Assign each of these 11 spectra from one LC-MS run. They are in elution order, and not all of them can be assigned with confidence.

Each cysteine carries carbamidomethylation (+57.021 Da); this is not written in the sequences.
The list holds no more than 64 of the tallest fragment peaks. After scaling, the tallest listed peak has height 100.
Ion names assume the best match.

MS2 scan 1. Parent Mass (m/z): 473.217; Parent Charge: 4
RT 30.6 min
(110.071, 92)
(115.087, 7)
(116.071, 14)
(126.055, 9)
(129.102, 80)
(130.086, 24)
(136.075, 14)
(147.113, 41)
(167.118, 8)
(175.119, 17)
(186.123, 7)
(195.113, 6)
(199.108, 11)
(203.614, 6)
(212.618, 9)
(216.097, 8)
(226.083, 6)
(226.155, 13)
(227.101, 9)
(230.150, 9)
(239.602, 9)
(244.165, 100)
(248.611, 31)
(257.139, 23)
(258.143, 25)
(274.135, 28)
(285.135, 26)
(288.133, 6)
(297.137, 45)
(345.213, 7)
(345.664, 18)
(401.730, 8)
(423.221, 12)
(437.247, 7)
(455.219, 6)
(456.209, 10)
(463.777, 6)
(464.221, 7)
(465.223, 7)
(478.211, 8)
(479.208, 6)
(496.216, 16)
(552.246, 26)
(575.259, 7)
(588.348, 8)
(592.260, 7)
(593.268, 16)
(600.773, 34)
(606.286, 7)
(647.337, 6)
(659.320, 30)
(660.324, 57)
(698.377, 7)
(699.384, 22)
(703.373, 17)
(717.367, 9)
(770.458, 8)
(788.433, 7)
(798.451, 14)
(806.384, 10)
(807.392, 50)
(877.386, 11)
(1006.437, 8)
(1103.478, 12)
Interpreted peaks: 129.102 y1-18; 130.086 y1-17; 136.075 immonium Y; 147.113 y1; 167.118 b2-18; 552.246 y8^2; 592.260 y9-17^2; 600.773 y9^2; 1103.478 y8
Top candidate: AINNYNPKDFDWNLK + a calcium ion in place of two protons (+37.947 Da) (site open)
Confidence: toss-up, 40%

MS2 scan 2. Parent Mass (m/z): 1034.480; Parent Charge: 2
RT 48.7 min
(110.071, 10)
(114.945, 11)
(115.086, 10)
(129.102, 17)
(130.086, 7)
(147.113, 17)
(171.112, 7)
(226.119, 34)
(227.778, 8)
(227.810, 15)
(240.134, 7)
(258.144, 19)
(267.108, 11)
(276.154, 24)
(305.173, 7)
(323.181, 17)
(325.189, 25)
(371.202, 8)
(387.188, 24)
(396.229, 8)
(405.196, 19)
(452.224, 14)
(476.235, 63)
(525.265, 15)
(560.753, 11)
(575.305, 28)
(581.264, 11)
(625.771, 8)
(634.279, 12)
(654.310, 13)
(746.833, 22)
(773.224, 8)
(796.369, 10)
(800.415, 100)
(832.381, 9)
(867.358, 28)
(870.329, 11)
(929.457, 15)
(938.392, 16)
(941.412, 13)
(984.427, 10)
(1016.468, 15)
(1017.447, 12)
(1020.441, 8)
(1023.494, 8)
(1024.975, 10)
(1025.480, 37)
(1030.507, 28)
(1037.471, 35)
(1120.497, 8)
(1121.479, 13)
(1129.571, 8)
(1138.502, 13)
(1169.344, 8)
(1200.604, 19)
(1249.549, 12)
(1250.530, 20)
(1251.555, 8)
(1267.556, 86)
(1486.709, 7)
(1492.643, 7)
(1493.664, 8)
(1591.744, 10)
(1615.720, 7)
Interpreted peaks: 110.071 immonium H; 129.102 y1-18; 130.086 y1-17; 147.113 y1; 171.112 int AV; 226.119 int PQ; 258.144 y2-18; 267.108 int HE; 276.154 y2; 305.173 b3-18; 323.181 b3; 325.189 int PQV; 387.188 y3-18; 405.196 y3; 452.224 b4; 476.235 y4; 525.265 int PQVAE; 560.753 b11-18^2; 575.305 y5; 581.264 b5; 625.771 b12-17^2; 634.279 b12^2; 654.310 int PQVAEE; 746.833 b14^2; 796.369 b15^2; 800.415 y7; 867.358 b8; 929.457 y8; 938.392 b9; 941.412 y17^2; 1020.441 b10-17; 1024.975 precursor-18^2; 1025.480 precursor-17^2; 1030.507 y9; 1037.471 b10; 1120.497 b11-18; 1121.479 b11-17; 1129.571 y10; 1138.502 b11; 1200.604 y11; 1249.549 b12-18; 1250.530 b12-17; 1267.556 b12; 1486.709 y14; 1492.643 b14; 1591.744 b15; 1615.720 y15
Top candidate: KGHEENGDAVTEPQVAEEK picked at isotope +1
Confidence: near certain, 99%
Explained intensity: 85%; Order taken from the database: K1-G2, N6-D8, P13-Q14

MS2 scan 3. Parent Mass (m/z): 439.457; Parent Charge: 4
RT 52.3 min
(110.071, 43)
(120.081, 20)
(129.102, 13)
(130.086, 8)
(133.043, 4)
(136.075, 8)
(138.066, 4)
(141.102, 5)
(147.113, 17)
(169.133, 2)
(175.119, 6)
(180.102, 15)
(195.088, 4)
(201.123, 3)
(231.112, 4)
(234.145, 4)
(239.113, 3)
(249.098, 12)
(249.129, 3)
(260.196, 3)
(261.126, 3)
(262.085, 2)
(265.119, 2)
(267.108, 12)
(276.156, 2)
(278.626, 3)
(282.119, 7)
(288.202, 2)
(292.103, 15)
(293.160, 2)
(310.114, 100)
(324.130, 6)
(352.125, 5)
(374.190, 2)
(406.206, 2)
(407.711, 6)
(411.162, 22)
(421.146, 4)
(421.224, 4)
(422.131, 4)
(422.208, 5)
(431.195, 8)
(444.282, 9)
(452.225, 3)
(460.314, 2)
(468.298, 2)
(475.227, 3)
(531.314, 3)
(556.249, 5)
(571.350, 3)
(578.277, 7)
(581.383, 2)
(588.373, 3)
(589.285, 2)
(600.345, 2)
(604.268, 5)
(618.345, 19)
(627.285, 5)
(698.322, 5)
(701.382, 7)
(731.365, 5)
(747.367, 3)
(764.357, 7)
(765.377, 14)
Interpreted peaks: 110.071 immonium H; 120.081 immonium F; 175.119 y1; 278.626 y4^2; 406.206 y7^2; 556.249 y4; 627.285 y5; 698.322 y6
Top candidate: KHEAFESDLAAHQ[Deamidated]DR
Confidence: likely, 70%

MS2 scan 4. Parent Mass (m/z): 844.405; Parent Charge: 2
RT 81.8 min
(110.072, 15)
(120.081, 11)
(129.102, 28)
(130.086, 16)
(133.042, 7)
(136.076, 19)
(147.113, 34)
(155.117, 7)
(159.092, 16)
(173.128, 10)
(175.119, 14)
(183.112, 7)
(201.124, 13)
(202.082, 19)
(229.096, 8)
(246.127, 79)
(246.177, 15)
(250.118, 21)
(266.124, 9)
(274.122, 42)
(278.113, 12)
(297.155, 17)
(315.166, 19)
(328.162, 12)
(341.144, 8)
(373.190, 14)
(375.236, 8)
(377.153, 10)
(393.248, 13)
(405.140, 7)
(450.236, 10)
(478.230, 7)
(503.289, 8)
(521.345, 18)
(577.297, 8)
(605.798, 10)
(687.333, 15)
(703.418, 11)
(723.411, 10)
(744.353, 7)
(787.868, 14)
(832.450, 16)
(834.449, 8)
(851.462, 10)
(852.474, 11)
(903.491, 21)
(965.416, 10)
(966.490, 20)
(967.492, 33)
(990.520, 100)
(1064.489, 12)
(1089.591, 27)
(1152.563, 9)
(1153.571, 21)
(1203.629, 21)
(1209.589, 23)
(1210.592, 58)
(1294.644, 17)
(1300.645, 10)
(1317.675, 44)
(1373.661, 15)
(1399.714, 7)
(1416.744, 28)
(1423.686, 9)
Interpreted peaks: 120.081 immonium F; 129.102 y1-18; 130.086 y1-17; 136.076 immonium Y; 147.113 y1; 159.092 immonium W; 173.128 a2; 183.112 b2-18; 201.124 b2; 246.177 y2; 297.155 b3-18; 315.166 b3; 393.248 y3; 450.236 a4; 478.230 b4; 521.345 y4; 577.297 y9^2; 605.798 y10^2; 687.333 y11^2; 723.411 y6; 744.353 y12^2; 787.868 y13^2; 834.449 y7-18; 965.416 b8; 967.492 y8; 1153.571 y9; 1210.592 y10; 1373.661 y11
Top candidate: ISNYGWDQ[Deamidated]SDKFVK
Confidence: likely, 65%

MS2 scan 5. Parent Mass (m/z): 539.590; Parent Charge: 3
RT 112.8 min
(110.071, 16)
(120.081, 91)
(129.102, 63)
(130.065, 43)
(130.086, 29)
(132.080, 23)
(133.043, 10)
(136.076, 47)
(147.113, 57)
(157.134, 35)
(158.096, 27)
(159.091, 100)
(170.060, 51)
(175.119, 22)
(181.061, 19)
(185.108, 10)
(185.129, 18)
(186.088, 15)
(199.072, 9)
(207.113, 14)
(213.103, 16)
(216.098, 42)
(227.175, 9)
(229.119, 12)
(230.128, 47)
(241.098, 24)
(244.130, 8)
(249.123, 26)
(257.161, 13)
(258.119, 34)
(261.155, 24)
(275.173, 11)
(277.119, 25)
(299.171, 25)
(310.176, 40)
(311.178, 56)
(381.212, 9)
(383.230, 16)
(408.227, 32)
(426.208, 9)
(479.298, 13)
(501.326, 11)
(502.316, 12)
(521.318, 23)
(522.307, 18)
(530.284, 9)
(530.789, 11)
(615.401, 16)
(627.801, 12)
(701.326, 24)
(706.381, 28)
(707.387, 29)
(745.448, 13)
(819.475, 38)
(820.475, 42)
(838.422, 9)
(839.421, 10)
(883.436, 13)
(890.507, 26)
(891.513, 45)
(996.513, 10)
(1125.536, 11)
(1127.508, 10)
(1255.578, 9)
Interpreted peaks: 120.081 immonium F; 129.102 y1-18; 130.086 y1-17; 133.043 immonium C(cam); 147.113 y1; 199.072 b2-17; 216.098 b2; 257.161 y2-18; 275.173 y2; 627.801 y10^2; 701.326 y11^2; 706.381 y6-17; 883.436 y7; 996.513 y8; 1125.536 y9
Top candidate: SQFEELCAELLQK with a sodium ion in place of a proton (+21.982 Da) (unlocalised)
Confidence: very likely, 90%

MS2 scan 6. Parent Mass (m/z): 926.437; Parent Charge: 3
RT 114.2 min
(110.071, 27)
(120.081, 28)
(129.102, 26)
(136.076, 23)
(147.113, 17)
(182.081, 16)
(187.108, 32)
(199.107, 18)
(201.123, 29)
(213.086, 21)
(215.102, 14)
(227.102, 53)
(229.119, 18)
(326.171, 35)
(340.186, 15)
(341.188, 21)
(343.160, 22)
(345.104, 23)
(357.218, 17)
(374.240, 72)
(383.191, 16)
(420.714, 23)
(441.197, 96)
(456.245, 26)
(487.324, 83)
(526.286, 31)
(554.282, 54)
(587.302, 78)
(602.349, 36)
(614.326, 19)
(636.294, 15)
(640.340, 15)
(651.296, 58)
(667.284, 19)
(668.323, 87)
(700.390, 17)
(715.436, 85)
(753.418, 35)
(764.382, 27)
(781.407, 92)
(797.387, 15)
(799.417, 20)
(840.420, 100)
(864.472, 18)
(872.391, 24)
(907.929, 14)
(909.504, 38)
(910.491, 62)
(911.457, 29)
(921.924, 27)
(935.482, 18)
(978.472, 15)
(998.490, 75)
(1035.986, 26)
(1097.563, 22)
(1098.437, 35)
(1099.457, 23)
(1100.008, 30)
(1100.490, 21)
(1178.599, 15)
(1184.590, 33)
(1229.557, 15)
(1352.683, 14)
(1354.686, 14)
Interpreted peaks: 110.071 immonium H; 120.081 immonium F; 129.102 y1-18; 147.113 y1; 326.171 int PEV; 340.186 int IPE; 383.191 int PEVG; 420.714 y8^2; 614.326 y6; 640.340 y13-18^2; 840.420 y8; 911.457 y9; 998.490 y10; 1097.563 y11; 1098.437 b11; 1184.590 y12; 1354.686 y14
Top candidate: FGVSAGLDGQIPEVGLSVSAPESSVGHK with an iron(III) ion in place of three protons (+52.911 Da); the site is not settled
Confidence: toss-up, 40%

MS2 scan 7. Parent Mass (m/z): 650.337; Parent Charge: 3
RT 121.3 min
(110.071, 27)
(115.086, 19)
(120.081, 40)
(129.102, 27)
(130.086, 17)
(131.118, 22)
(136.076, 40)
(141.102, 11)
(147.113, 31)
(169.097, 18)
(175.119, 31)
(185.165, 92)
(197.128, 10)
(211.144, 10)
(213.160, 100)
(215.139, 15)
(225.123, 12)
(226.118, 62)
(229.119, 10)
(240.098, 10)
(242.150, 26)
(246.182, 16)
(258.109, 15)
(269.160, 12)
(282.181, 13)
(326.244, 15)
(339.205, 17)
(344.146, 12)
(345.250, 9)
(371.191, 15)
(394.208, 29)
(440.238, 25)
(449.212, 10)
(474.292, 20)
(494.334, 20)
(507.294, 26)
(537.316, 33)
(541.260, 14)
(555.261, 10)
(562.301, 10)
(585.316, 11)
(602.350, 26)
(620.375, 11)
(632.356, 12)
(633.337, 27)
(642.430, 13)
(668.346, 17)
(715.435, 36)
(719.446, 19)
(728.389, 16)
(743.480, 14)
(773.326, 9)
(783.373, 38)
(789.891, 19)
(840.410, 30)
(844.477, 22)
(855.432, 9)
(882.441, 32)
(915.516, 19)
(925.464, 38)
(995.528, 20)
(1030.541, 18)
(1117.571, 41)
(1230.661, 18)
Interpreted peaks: none
Top candidate: unassigned

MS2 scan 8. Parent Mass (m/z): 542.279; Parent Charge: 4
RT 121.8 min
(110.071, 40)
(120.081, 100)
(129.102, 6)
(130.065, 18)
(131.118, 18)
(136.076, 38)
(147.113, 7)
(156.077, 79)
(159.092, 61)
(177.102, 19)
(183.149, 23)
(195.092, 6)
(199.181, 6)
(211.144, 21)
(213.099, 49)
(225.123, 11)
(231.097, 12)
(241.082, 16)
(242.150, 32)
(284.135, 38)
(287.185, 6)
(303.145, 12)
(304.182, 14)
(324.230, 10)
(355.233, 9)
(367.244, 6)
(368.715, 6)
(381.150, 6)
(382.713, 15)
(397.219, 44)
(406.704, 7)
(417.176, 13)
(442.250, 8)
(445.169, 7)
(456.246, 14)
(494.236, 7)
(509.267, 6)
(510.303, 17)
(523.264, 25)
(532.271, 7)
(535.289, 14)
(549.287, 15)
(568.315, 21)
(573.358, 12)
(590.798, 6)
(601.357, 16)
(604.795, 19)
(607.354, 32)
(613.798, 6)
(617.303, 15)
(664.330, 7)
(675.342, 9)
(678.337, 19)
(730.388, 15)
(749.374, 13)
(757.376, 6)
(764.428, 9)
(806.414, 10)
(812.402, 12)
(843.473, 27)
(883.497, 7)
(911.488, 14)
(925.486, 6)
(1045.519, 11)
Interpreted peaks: 110.071 immonium H; 120.081 immonium F; 136.076 immonium Y; 156.077 y1; 159.092 immonium W; 183.149 int PI-28; 211.144 int PI; 213.099 y2; 231.097 a2; 241.082 b2-18; 242.150 int LAG; 284.135 y3; 304.182 y6^2; 324.230 int PLL; 355.233 int LLAG; 367.244 int PIR; 397.219 y4; 406.704 b7-17^2; 445.169 b4-18; 510.303 y5; 523.264 b9-18^2; 532.271 b9^2; 601.357 int PIRPH; 604.795 b10-18^2; 607.354 y6; 613.798 b10^2; 1045.519 b9-18
Top candidate: EEGFPIRPHYFWPLLAGH
Confidence: very likely, 90%
Explained intensity: 64%; Order taken from the database: E1-H9, F11-W12

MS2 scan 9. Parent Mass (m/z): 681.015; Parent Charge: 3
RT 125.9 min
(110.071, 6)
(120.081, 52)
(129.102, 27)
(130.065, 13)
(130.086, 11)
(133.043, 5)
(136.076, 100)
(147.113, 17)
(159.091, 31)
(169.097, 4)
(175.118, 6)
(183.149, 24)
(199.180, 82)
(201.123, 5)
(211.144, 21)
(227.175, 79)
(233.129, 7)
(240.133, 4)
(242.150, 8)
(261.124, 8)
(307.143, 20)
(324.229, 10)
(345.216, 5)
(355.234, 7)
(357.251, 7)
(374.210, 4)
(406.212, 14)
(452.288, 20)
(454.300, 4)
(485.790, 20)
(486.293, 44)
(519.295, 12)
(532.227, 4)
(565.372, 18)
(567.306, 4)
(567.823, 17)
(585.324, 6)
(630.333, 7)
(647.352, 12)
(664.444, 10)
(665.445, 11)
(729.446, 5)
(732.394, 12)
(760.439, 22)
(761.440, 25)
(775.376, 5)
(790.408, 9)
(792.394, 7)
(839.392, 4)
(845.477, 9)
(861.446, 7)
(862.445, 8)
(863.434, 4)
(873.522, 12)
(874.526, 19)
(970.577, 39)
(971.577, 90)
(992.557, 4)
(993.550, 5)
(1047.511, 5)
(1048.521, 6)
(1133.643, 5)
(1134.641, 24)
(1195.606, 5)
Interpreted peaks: 120.081 immonium F; 129.102 y1-18; 130.086 y1-17; 147.113 y1; 159.091 immonium W; 240.133 b2-18; 357.251 y3; 567.306 b5-18; 585.324 b5; 732.394 b6; 792.394 y7; 845.477 b7; 863.434 y8; 992.557 b8
Top candidate: KEDLVFIFWAPENAPLK with an aluminium ion in place of three protons (+23.958 Da) (unlocalised)
Confidence: likely, 75%

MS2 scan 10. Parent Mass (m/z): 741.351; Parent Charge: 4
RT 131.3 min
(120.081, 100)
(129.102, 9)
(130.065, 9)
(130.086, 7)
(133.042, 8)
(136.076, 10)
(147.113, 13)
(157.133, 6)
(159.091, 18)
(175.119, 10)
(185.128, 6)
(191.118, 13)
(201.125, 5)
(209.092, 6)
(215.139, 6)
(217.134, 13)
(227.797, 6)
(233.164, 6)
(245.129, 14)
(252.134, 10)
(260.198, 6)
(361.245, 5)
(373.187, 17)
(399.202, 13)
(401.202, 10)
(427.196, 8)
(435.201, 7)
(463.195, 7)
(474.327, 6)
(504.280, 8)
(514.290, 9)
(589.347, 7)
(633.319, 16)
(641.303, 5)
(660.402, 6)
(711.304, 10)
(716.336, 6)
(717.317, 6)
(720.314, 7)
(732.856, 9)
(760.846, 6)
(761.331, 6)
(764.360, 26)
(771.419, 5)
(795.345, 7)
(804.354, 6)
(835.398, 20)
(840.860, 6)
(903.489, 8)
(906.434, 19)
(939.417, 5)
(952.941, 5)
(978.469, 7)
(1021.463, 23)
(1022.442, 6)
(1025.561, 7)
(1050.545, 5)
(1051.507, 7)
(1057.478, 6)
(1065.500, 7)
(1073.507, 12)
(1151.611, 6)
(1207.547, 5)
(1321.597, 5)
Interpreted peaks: 120.081 immonium F; 129.102 y1-18; 130.086 y1-17; 133.042 immonium C(cam); 147.113 y1; 209.092 b2-18; 260.198 y2; 361.245 y3; 373.187 int PFQ; 401.202 int ADLT; 427.196 b4-18; 474.327 y4; 589.347 y5; 660.402 y6; 771.419 y7-17; 903.489 y8; 952.941 y16^2; 1050.545 y9; 1073.507 y19^2; 1151.611 y10
Top candidate: EPAFPFQPGSITEVCITFDQADLTIK and a calcium ion in place of two protons (+37.947 Da), position not fixed by the fragments
Confidence: toss-up, 40%

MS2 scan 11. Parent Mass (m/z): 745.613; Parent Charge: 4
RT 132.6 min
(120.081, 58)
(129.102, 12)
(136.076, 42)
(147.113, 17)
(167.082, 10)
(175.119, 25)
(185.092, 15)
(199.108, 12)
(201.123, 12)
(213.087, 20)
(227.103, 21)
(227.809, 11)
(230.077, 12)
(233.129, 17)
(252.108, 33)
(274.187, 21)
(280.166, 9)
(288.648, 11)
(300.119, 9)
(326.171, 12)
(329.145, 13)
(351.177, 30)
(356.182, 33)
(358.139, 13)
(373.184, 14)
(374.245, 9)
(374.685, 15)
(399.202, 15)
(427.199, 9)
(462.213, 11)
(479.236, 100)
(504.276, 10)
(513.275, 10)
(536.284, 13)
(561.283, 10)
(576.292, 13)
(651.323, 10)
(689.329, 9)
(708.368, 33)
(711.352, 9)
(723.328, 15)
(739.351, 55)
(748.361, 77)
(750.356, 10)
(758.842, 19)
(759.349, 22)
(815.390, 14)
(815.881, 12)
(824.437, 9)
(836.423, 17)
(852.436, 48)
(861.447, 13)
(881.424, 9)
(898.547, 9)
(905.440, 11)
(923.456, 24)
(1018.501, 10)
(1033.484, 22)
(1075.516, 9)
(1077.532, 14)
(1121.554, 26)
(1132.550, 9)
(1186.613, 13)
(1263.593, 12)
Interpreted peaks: 120.081 immonium F; 136.076 immonium Y; 167.082 int PS-18; 175.119 y1; 185.092 int PS; 199.108 int PT; 201.123 int SI; 252.108 b2; 274.187 y2; 288.648 b5^2; 351.177 b3; 462.213 b4-17; 479.236 b4; 504.276 y4; 561.283 y10^2; 576.292 b5; 708.368 y6; 711.352 a6; 739.351 b6; 824.437 a7; 836.423 y7; 852.436 b7; 905.440 y8-18; 923.456 y8; 1018.501 b9-18; 1121.554 y10
Top candidate: NHVQPYIPSILEALMVPTSQGFTEVR, carrying an iron(III) ion in place of three protons (+52.911 Da) at an undetermined site
Confidence: very likely, 90%

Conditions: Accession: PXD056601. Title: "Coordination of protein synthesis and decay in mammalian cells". Species sampled: Mus musculus. The study asks how changes in global protein synthesis rates alter protein degradation and dilution rates in mammalian cells. It combines live-cell imaging and modelling with label-free proteomics of mouse fibroblasts (NIH/3T3) and mouse embryonic stem cells (CGR8) treated with cycloheximide or DMSO vehicle. Peptides were generated by digestion with trypsin. The fragmentation method was HCD, and the measurements were made on Orbitrap Exploris 480.